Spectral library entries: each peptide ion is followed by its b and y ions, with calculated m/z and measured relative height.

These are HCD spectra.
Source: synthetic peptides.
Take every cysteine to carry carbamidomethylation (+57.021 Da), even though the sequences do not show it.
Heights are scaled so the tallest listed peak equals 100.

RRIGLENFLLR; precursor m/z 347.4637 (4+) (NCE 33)
157.108 3 "b2²⁺"
175.119 52 "y1"
242.161 10 "b4²⁺"
288.203 100 "y2"
298.703 22 "b5²⁺"
363.224 61 "b6²⁺"
401.287 39 "y3"
420.246 93 "b7²⁺"
493.780 5 "b8²⁺"
548.355 4 "y4"
725.442 2 "b6"
839.485 5 "b7"

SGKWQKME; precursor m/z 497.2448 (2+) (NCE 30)
145.061 17 "b2"
148.060 79 "y1"
273.156 44 "b3"
279.101 79 "y2"
358.198 14 "b6²⁺"
407.196 89 "y3"
423.718 94 "b7²⁺"
425.218 84 "y6²⁺"
453.729 41 "y7²⁺"
459.235 52 "b4"
535.254 41 "y4"
587.294 58 "b5"
715.389 50 "b6"
721.334 100 "y5"
846.429 19 "b7"

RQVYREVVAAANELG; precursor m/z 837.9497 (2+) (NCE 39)
189.123 21 "y2"
285.167 15 "b2"
384.235 19 "b3"
466.259 23 "b7²⁺"
515.793 28 "b8²⁺"
547.299 23 "b4"
551.312 45 "b9²⁺"
586.830 36 "b10²⁺"
622.349 38 "b11²⁺"
679.370 98 "b12²⁺"
703.400 9 "b5"
743.892 100 "b13²⁺"
744.389 55 "y8"
800.434 26 "b14²⁺"
1243.691 15 "b11"
1518.791 15 "y14"

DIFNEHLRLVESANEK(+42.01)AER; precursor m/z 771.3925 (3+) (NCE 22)
175.119 17 "y1"
229.118 28 "b2"
304.162 6 "y2"
375.199 7 "y3"
376.187 6 "b3"
394.698 6 "y6²⁺"
430.217 3 "y7²⁺"
490.230 4 "b4"
513.262 28 "b8²⁺"
538.254 4 "y9²⁺"
545.304 17 "y4"
569.804 71 "b9²⁺"
619.338 100 "b10²⁺"
674.347 20 "y5"
683.859 88 "b11²⁺"
722.381 46 "y12²⁺"
727.375 57 "b12²⁺"
756.331 7 "b6"
762.894 54 "b13²⁺"
778.923 46 "y13²⁺"
788.390 68 "y6"
819.915 20 "b14²⁺"
847.453 62 "y14²⁺"
859.427 23 "y7"
869.415 7 "b7"
884.437 23 "b15²⁺"
911.974 38 "y15²⁺"
946.459 46 "y8"
968.995 70 "y16²⁺"
969.489 67 "b16²⁺"
1005.008 12 "b17²⁺"
1042.530 91 "y17²⁺"
1069.529 19 "b18²⁺"
1075.501 85 "y9"
1174.570 14 "y10"